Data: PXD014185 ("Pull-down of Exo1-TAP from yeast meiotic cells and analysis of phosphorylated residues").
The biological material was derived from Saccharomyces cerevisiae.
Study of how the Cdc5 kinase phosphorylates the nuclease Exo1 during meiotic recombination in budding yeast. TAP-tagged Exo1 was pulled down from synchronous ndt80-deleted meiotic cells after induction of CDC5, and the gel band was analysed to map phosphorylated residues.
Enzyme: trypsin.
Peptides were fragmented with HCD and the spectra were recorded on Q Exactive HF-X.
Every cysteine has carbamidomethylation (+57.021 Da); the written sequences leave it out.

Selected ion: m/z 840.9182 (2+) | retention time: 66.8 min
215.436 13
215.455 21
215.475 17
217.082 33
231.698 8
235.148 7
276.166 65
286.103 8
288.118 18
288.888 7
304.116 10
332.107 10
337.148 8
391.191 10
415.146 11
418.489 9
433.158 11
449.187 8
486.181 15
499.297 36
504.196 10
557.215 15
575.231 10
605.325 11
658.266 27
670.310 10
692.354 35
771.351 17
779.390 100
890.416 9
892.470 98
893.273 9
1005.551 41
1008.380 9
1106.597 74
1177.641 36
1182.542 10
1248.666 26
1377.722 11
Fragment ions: 276.166 y2 +TR, 391.191 y3 +D, 605.325 y5 +TI, 692.354 y6 +S, 779.390 y7 +S, 892.470 y8 +I, 1005.551 y9 +L, 1106.597 y10 +T, 1177.641 y11 +A, 1248.666 y12 +A, 1377.722 y13 +E, 217.082 b2 +TD, 304.116 b3 +S, 433.158 b4 +E, 504.196 b5 +A, 575.231 b6 +A, 286.103 b3-H2O, 415.146 b4-H2O, 486.181 b5-H2O, 557.215 b6-H2O, 658.266 b7-H2O, 771.351 b8-H2O, 288.118 int(SEA), 332.107 int(DSE)
Peptide matches:
1. TDSEAATLISSTIDTR (confident, 99%)
PTMs: none; Chemical formula: C68H117N19O30; Calculated mass: 1679.8214 Da; Cleavages seen: 12 of 15; Species: Saccharomyces cerevisiae; Measured neutral mass: 1679.822 Da; Order not fixed by the main ion series: T1-D2, T12-I13, T15-R16